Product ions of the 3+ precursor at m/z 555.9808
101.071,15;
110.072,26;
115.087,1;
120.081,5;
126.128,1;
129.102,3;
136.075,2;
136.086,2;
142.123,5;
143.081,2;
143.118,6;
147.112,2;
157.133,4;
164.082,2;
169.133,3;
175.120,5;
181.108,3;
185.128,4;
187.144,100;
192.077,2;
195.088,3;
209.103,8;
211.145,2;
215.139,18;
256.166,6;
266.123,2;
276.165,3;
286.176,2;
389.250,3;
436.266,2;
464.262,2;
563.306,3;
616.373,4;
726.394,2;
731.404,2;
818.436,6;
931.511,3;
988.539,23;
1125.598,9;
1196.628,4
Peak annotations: 187.144 -> a2+; 110.072 -> immonium H; 988.539 -> y9+; 215.139 -> b2+; 1125.598 -> y10+; 209.103 -> internal AH; 818.436 -> y7+; 256.166 -> internal LAA; 175.120 -> y1+; 616.373 -> y5+; 157.133 -> internal LA-CO; 1196.628 -> y11+; 185.128 -> internal LA; 195.088 -> internal HG; 563.306 -> y10++; 389.250 -> y3+; 931.511 -> y8+; 276.165 -> y2+; 181.108 -> internal AH-CO; 286.176 -> b3+; 731.404 -> y6+; 266.123 -> internal AHG; 143.081 -> internal AA; 726.394 -> y14++; 115.087 -> internal AA-CO
Likeliest peptide: TLAAIAHGLSDNLITR - 0.99
PTMs: none
Monoisotopic mass: 1664.9210 Da
Cleavages seen: 12 of 15
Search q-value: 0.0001
Species: Cupriavidus necator
Measured neutral mass: 1664.921 Da
Residues the ladder does not order: T1-L2, A4-I5, N12-L13

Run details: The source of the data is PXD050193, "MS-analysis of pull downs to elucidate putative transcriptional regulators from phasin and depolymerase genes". Sample species: Cupriavidus necator H16. Digested with trypsin. Data acquired on Q Exactive HF. Fragments with a clear isotope pattern were recalculated as singly charged ions.